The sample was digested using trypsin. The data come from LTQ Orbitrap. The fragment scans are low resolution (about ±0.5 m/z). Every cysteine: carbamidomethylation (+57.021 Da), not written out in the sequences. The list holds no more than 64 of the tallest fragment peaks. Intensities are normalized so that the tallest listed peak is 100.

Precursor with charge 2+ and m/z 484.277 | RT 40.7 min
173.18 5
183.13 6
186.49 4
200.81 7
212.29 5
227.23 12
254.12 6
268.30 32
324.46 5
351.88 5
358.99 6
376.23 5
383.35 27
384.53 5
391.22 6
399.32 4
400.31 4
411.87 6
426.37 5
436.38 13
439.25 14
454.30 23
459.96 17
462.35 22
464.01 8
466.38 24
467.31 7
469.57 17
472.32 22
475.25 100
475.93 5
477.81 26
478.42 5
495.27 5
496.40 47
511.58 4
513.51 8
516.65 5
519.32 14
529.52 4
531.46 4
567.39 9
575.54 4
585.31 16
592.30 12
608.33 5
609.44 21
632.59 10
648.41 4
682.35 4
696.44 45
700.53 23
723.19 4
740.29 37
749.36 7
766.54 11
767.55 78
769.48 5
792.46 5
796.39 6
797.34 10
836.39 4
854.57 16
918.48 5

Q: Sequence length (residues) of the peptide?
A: Length: 9 residues.

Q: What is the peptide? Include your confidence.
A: ISASLLDSR(+6.02), probability 99%

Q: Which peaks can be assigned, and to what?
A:
268.30: y2
383.35: y3
496.40: y4
609.44: y5
696.44: y6
767.55: y7
854.57: y8
472.32: b5
585.31: b6
700.53: b7
478.42: y4-H2O
183.13: b2-H2O
454.30: b5-H2O
567.39: b6-H2O
769.48: b8-H2O
173.18: a2
475.25: prec-H2O^2
384.53: y3 13C

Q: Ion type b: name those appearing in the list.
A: b5, b6 and b7.

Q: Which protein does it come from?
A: ER membrane protein complex subunit 8 (Emc8, O70378), residues 167 to 175 (shared; other genes: 1).